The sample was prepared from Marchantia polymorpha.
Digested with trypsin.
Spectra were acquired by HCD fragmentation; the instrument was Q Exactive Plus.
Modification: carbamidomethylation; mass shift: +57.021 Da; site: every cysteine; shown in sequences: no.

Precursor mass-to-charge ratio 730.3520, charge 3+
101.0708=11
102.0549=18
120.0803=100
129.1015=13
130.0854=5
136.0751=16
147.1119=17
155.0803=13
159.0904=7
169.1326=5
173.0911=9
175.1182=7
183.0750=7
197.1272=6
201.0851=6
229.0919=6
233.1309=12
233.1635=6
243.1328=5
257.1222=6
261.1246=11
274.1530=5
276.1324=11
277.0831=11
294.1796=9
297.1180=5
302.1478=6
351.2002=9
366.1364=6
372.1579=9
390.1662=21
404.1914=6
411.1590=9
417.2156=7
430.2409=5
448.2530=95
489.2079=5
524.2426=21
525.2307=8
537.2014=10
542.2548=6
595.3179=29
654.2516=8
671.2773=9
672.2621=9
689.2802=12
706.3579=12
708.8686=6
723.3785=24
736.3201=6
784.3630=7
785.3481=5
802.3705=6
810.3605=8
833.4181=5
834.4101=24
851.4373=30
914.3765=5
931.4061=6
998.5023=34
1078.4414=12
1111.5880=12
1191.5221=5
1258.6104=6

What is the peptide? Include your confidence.
EANNLM[Oxidation]IEM[Oxidation]LFQQFPGFK
Est. probability: 0.99

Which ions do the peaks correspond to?
101.0708 immonium Q
102.0549 a1
120.0803 immonium F
129.1015 y1-H2O
130.0854 y1-NH3
147.1119 y1
155.0803 int. PG
173.0911 a2
183.0750 b2-H2O
201.0851 b2
229.0919 int. NN
233.1309 int. LM[Oxidation]-CO
243.1328 int. IE
257.1222 int. QQ
261.1246 int. LM[Oxidation]
276.1324 int. FQ
277.0831 int. EM[Oxidation]
294.1796 y2
297.1180 b3-H2O
302.1478 int. FPG
351.2002 y3
372.1579 int. M[Oxidation]IE-H2O
390.1662 int. M[Oxidation]IE
404.1914 int. FQQ
411.1590 b4-H2O
430.2409 y4-H2O
448.2530 y4
489.2079 int. NNLM[Oxidation]
524.2426 b5-H2O
525.2307 b5-NH3
537.2014 int. M[Oxidation]IEM[Oxidation]
542.2548 b5
595.3179 y5
671.2773 b6-H2O
672.2621 b6-NH3
689.2802 b6
706.3579 y6-NH3
723.3785 y6
784.3630 b7-H2O
785.3481 b7-NH3
802.3705 b7
834.4101 y7-NH3
851.4373 y7
914.3765 b8-NH3
931.4061 b8
998.5023 y8
1078.4414 b9
1111.5880 y9
1191.5221 b10
1258.6104 y10

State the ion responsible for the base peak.
The ion immonium F gives the peak at m/z 120.0803; it corresponds to the immonium ion of phenylalanine.